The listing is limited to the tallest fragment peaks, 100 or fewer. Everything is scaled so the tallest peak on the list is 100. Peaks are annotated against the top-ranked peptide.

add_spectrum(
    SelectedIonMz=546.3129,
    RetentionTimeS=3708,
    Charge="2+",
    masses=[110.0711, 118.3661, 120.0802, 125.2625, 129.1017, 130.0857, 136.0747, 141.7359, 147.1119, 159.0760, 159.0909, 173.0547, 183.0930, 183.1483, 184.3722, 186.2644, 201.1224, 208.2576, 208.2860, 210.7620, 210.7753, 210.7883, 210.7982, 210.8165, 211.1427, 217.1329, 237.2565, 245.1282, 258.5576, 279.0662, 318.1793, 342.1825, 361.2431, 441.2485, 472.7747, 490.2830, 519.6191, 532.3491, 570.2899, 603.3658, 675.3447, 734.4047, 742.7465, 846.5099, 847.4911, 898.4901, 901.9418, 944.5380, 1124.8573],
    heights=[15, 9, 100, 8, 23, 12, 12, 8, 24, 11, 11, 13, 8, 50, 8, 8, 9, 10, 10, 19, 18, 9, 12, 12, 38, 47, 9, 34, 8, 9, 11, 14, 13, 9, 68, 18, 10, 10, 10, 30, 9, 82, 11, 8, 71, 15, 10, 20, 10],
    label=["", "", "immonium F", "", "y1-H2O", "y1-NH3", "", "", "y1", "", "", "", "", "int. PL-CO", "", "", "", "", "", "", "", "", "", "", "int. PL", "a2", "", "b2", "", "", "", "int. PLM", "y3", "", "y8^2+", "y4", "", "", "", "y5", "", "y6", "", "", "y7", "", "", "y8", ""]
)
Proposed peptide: FPLMLETLK - 0.99
Molecular formula: C52H86N10O13S
Monoisotopic mass: 1090.6097 Da
Error: +1.5 ppm
Explained intensity: 65%
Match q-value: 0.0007
Protein: Retinal dehydrogenase 1-like (LOC116289168, A0A6P8HH62)
Location: 158-166
Specificity: one end was not made by the enzyme
Order taken from the database: T7-L8

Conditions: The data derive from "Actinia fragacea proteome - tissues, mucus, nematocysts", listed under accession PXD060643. The sample was obtained from Actinia fragacea. Experimental condition: extract: SDT buffer protein extract, trypsin digest. Proteolysis was carried out with trypsin. Spectrometer: Q Exactive HF.